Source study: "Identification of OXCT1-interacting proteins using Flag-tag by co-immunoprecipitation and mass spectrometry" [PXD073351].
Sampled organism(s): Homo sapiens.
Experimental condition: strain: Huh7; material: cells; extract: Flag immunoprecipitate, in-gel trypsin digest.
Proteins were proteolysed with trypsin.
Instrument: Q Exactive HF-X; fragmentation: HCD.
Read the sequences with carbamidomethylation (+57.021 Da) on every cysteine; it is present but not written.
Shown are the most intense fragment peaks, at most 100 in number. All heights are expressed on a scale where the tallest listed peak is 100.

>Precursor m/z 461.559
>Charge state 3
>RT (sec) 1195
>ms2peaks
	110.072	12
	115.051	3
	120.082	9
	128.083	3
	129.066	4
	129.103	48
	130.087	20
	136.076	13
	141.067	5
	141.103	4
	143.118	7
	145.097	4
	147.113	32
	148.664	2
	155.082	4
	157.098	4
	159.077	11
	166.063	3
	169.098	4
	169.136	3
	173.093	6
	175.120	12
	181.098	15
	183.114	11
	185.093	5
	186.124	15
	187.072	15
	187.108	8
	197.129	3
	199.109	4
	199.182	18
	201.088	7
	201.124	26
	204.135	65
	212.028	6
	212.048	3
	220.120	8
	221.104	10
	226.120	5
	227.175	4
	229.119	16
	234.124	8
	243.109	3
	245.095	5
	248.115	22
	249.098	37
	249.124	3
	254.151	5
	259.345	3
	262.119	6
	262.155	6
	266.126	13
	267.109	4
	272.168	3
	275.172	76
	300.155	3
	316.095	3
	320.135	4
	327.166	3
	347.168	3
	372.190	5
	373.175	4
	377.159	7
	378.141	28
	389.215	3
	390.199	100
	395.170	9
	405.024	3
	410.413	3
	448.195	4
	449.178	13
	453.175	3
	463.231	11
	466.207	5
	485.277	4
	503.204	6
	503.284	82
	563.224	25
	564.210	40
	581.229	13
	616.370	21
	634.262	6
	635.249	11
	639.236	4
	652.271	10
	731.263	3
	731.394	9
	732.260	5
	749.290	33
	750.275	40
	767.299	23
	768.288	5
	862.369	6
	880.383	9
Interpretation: QHEADADLIN(+0.98)AGK (confidence 99%)
Modified residues: deamidation on N10; Formula: C57H91N17O23; Monoisotopic mass: 1381.6474 Da; Source protein: Succinyl-CoA:3-ketoacid coenzyme A transferase 1, mitochondrial (OXCT1, P55809); Location: 356-368; Residues whose order the peaks leave open: Q1-H2
Annotation: 110.072 immonium H | 129.066 internal AG | 129.103 y1-18 | 130.087 y1-17 | 147.113 y1 | 159.077 internal AD-28 | 173.093 internal EA-28 | 186.124 y2-18 | 187.072 internal AD | 187.108 y2-17 | 199.182 internal LI-28 | 201.088 internal EA | 201.124 internal DL-28 | 204.135 y2 | 227.175 internal LI | 229.119 internal DL | 248.115 b2-18 | 249.098 b2-17 | 266.126 b2 | 267.109 internal HE | 275.172 y3 | 300.155 internal ADL | 372.190 y4-18 | 373.175 y4-17 | 377.159 b3-18 | 378.141 b3-17 | 390.199 y4 | 395.170 b3 | 448.195 b4-18 | 449.178 b4-17 | 453.175 internal HEAD | 466.207 b4 | 503.284 y5 | 563.224 b5-18 | 564.210 b5-17 | 581.229 b5 | 616.370 y6 | 634.262 b6-18 | 635.249 b6-17 | 652.271 b6 | 731.394 y7 | 749.290 b7-18 | 750.275 b7-17 | 767.299 b7 | 862.369 b8-18 | 880.383 b8